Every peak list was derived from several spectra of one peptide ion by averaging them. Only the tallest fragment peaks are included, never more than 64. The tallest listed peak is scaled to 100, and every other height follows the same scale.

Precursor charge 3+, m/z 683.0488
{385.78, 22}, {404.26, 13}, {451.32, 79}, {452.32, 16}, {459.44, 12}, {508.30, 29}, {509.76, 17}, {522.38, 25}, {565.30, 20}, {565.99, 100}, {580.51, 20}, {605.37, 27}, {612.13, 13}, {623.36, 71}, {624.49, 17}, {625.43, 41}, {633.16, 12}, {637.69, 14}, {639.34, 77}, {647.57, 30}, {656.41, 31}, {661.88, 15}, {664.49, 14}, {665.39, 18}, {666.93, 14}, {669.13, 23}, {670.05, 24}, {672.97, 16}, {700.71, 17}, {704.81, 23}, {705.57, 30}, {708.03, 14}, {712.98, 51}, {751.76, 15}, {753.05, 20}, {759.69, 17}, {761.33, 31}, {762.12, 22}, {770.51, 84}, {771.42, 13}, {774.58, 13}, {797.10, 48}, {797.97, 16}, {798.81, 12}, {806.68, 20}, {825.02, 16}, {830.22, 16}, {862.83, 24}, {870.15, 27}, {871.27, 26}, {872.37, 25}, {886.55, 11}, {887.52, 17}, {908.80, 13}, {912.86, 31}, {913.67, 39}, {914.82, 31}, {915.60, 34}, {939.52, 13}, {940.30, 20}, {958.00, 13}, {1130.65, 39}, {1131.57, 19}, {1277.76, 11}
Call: (+304.21)-VQQ(+0.98)LLQDFFN(+0.98)GK(+304.21)
Confidence: 50%
Alternatives: (+304.21)-VQ(+0.98)QLLQDFFN(+0.98)GK(+304.21), probability 40%; (+304.21)-VQQLLQ(+0.98)DFFN(+0.98)GK(+304.21), probability 5%
The peaks do not settle the modification site.
Peak labels, assuming the first: 385.78 is y4++, 404.26 is b1, 451.32 is y1, 452.32 is y1 13C, 459.44 is y5++, 508.30 is y2, 565.99 is b7++, 605.37 is y3-H2O, 623.36 is y3, 624.49 is y3 13C, 637.69 is y8++, 639.34 is b8++, 712.98 is b9++, 761.33 is b10-H2O++, 770.51 is y4 or b10++, 774.58 is b4, 887.52 is b5, 1130.65 is b7, 1131.57 is b7 13C, 1277.76 is b8

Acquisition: Sample: Arabidopsis thaliana. The data were collected using CID fragmentation. Expect fragment mass errors of up to 0.5 m/z.